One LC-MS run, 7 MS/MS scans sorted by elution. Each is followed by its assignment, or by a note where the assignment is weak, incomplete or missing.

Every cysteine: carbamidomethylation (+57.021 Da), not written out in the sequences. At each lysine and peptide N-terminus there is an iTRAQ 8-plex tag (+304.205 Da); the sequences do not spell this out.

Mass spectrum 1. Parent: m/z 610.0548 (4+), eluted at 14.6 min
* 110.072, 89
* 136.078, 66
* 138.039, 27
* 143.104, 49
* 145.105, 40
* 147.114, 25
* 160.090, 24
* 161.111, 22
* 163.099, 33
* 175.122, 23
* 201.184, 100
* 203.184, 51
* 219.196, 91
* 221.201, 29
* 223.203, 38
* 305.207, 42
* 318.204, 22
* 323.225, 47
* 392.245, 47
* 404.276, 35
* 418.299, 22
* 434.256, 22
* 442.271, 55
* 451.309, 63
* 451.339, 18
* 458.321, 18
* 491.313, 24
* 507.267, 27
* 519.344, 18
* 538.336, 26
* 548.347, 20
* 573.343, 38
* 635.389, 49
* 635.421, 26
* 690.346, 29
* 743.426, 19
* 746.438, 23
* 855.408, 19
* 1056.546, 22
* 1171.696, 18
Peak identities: y1 +K = 451.309, y3(2+) +PS = 318.204, b1 +S = 392.245, b2 +N(deam) = 507.267, y4-18 = 746.438, b5-18 = 690.346, imm(Y) = 136.078
Top hit: SN(deam)GGSSGESTYLEVEPSK [0.25]
Measured neutral mass: 2436.190 Da

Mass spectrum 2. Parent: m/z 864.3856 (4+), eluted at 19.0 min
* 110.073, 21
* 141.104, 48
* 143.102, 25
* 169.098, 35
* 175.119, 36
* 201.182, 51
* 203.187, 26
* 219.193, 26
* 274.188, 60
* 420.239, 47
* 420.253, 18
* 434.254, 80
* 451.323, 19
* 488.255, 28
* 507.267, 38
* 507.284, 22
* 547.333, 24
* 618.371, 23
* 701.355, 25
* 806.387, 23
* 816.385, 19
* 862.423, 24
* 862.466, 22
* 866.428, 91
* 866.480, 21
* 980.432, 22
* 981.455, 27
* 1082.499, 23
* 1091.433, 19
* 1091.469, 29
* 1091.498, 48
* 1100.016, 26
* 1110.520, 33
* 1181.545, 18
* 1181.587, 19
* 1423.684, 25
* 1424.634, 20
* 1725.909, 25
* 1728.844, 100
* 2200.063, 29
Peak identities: y1 +R = 175.119, y4 +PSE = 488.255, y6 +GR = 701.355, y7 +D = 816.385, y19(2+) = 980.432, y22(2+) +PAA = 1100.016, b1 +D = 420.239, b2 +S = 507.267, b5 +PSD = 806.387, b11 = 1424.634, y22-17(2+) = 1091.498, b8-18 = 1091.469
Top hit: DSPSDDTSFPAAGGPAN(deam)QVAFEGDDGRPSER [0.55]; alternatively DSPSDDTSFPAAGGPANQ(deam)VAFEGDDGRPSER [0.15]
Measured neutral mass: 3453.513 Da

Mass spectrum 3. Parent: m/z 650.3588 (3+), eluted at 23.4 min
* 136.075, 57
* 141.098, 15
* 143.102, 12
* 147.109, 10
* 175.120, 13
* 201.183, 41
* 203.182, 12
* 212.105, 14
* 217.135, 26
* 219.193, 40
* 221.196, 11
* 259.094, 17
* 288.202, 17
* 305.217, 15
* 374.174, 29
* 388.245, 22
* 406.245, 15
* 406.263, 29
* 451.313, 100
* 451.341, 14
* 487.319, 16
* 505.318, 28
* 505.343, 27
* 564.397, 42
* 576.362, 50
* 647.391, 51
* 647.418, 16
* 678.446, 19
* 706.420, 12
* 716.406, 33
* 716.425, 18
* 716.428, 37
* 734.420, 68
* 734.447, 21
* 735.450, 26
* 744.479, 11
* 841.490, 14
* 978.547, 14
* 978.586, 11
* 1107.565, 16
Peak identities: y1 +K = 451.313, y2 +L = 564.397, y3 +N = 678.446, y4 +Y = 841.490, b1 +T = 406.263, b2 +V = 505.318, b3 +A = 576.362, b4 +A = 647.391, b5 +S = 734.447, b7 +PF = 978.547, b2-18 = 487.319, b5-18 = 716.425, imm(Y) = 136.075, b5+i = 735.450
Top hit: TVAASPFEYNLK picked at isotope +1 [0.75]
Measured neutral mass: 1948.055 Da (M+1 peak)

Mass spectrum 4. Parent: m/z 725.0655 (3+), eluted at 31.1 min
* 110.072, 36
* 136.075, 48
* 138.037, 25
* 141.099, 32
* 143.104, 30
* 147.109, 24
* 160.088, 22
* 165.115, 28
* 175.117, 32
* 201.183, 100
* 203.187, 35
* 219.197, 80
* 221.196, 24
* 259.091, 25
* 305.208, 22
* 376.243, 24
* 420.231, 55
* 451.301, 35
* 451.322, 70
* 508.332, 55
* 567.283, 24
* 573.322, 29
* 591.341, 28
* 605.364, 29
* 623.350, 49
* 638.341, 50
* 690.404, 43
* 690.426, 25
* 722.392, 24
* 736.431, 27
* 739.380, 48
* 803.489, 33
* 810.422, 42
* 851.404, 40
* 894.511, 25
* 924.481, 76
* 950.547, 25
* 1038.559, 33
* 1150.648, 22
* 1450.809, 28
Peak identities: y1 +K = 451.322, y2 +G = 508.332, y3 +N(deam) = 623.350, y4 +L = 736.431, y6 +TG = 894.511, b1 +D = 420.231, b3 +FA = 638.341, b4 +T = 739.380, b5 +A = 810.422, b6 +N = 924.481, b8 +LI = 1150.648, cleaved tag = 305.208
Top hit: DFATANLIGATGLN(deam)GK picked at isotope +1 [0.75]
Measured neutral mass: 2172.175 Da (M+1 peak)

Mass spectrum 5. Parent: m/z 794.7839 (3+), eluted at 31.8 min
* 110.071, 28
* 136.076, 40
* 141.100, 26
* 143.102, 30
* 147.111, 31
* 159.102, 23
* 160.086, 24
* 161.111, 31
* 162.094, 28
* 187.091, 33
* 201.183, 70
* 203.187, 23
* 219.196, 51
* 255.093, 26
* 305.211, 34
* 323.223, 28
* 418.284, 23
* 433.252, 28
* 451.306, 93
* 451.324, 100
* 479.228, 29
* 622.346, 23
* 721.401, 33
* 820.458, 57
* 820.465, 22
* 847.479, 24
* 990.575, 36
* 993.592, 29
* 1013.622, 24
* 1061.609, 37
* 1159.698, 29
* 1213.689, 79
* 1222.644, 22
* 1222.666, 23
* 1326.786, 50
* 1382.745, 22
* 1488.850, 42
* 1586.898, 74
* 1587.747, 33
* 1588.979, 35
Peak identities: y1 +K = 451.324, y7 = 993.592, b3 +DTT = 622.346, b4 +V = 721.401, b5 +V = 820.465, b7 +LG = 990.575, b8 +A = 1061.609, b10-18 = 1213.689, cleaved tag = 305.211
Top hit: DTTVVLGAVASAN(deam)GSALVK [0.60]
Measured neutral mass: 2381.330 Da

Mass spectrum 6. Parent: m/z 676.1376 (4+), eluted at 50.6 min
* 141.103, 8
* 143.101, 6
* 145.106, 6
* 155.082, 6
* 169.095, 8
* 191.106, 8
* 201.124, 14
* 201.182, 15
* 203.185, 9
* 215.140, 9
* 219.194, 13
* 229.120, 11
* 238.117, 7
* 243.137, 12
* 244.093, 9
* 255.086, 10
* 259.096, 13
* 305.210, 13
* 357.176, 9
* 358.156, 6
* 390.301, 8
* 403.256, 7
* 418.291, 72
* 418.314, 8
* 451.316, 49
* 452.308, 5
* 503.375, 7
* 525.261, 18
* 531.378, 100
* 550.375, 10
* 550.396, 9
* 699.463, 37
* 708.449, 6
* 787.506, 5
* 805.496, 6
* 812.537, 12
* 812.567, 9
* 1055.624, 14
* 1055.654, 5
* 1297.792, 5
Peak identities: y1 +K = 451.316, y2 +V = 550.396, y4 +GT = 708.449, y5 +P = 805.496, y5(2+) = 403.256, b1 +L = 418.291, b2 +I = 531.378, b4 +PA = 699.463, b5 +I = 812.567, b7 +QN(deam) = 1055.654, b9 +IE = 1297.792, y5-18 = 787.506, a1 = 390.301, a2 = 503.375, internal PA-28 = 141.103, internal GP = 155.082, internal PA = 169.095, internal QN(deam) = 244.093, internal IQN(deam) = 357.176, internal N(deam)IE = 358.156, internal PAIQN(deam) = 525.261, cleaved tag = 305.210
Top hit: LIPAIQN(deam)IEIVEGSGGPGTVK [0.80]; alternatively LIPAIQ(deam)NIEIVEGSGGPGTVK [0.15]
Measured neutral mass: 2700.521 Da

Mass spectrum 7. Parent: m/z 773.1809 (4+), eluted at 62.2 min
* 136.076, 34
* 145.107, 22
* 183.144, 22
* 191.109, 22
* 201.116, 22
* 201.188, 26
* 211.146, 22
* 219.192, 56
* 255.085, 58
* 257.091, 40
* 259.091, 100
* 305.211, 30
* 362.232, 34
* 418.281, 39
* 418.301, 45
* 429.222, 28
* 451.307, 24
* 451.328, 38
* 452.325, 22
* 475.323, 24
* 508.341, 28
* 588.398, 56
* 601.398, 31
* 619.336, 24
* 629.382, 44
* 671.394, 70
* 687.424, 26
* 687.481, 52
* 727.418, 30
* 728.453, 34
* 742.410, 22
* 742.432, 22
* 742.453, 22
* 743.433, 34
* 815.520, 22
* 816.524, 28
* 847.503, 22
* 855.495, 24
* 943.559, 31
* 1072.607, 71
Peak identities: y2 +GK = 508.341, y3 +Y = 671.394, y4 +A = 742.432, b1 +I = 418.301, b2 +G = 475.323, b3 +L = 588.398, b4 +V = 687.481, b5 +Q = 815.520, imm(Y) = 136.076, cleaved tag = 305.211, y4+i = 743.433, b5+i = 816.524
Top hit: IGLVQQEPALFAASIFENIAYGK picked at isotope +2 [0.80]; alternatively IGLVQQEPALFAASIFEN(deam)IAYGK picked at isotope +1 [0.05]
Measured neutral mass: 3088.694 Da (M+2 peak)

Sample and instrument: The sample was prepared from Arachis hypogaea. Conditions of this sample: run type: fraction series; material: shell; extract: high-pH reversed-phase peptide fraction; itraq channels: mixed treatment conditions. The peptides result from digestion with trypsin. Spectrometer: TripleTOF 5600.